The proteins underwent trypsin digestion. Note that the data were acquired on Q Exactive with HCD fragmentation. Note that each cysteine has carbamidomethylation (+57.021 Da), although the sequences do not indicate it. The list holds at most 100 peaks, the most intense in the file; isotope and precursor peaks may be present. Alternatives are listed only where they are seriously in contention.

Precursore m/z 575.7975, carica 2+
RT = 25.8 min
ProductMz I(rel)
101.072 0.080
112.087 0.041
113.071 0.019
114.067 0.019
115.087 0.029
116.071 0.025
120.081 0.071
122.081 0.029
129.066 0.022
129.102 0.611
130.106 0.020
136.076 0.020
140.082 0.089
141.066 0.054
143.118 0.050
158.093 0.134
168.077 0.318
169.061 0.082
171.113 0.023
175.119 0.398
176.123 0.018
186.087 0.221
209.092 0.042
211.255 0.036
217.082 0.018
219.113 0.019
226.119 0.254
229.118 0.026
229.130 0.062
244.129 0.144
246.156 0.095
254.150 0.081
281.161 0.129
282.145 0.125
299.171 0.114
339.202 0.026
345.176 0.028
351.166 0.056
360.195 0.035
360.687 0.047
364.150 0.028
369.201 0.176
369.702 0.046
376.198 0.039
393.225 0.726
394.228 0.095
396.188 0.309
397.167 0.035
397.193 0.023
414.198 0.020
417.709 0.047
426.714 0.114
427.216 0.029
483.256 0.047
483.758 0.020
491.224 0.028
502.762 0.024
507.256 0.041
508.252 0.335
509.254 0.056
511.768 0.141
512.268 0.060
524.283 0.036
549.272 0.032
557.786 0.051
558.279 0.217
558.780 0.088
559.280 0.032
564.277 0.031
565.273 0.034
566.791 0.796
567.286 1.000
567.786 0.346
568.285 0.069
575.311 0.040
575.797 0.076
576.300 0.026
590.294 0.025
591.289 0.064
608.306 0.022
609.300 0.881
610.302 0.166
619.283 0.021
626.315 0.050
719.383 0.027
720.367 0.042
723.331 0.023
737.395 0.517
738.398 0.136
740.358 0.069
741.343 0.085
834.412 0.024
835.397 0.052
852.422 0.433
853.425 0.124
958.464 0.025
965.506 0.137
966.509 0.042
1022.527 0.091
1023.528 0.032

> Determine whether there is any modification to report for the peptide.
No modification to report.

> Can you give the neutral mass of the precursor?
Mass (neutral) 1149.580 Da, computed as (m/z − 1.00728) × 2.

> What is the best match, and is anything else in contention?
- QGLDKTDFAR: 99%

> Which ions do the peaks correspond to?
567.286 is parent-NH3++; 609.300 is y5; 566.791 is parent-H2O++; 393.225 is y3; 737.395 is y6; 852.422 is y7; 175.119 is y1; 567.786 is parent-NH3++ isotope; 508.252 is y4; 168.077 is b2-H2O; 396.188 is b4-H2O; 186.087 is b2; 369.201 is y6++; 610.302 is y5 isotope; 244.129 is int DK; 511.768 is y9++; 965.506 is y8; 738.398 is y6 isotope; 158.093 is a2; 281.161 is b3-H2O; 282.145 is b3-NH3; 853.425 is y7 isotope; 299.171 is b3; 426.714 is y7++; 246.156 is y2; 394.228 is y3 isotope; 1022.527 is y9; 741.343 is b7-NH3; 169.061 is b2-NH3; 101.072 is a1; 575.797 is parent++; 120.081 is immonium F; 568.285 is parent-NH3++ 2nd isotope; 740.358 is b7-H2O; 591.289 is y5-H2O; 229.130 is y2-NH3; 512.268 is y9++ isotope; 509.254 is y4 isotope; 835.397 is y7-NH3; 626.315 is b6-NH3; 143.118 is int GL-CO; 360.687 is y6-NH3++; 483.256 is y8++; 417.709 is y7-H2O++; 369.702 is y6++ isotope; 966.509 is y8 isotope; 720.367 is y6-NH3; 112.087 is immonium R-NH3; 376.198 is y3-NH3; 524.283 is b5-H2O; 360.195 is y6-H2O++; 1023.528 is y9 isotope; 427.216 is y7++ isotope; 364.150 is int TDF; 491.224 is y4-NH3; 345.176 is int DKT; 719.383 is y6-H2O; 229.118 is int LD; 576.300 is parent++ isotope; 958.464 is b9-H2O; 834.412 is y7-H2O; 502.762 is y9-H2O++; 397.193 is b4-H2O isotope; 171.113 is int GL; 483.758 is y8++ isotope; 414.198 is b4; 219.113 is int FA; 176.123 is y1 isotope; 217.082 is int TD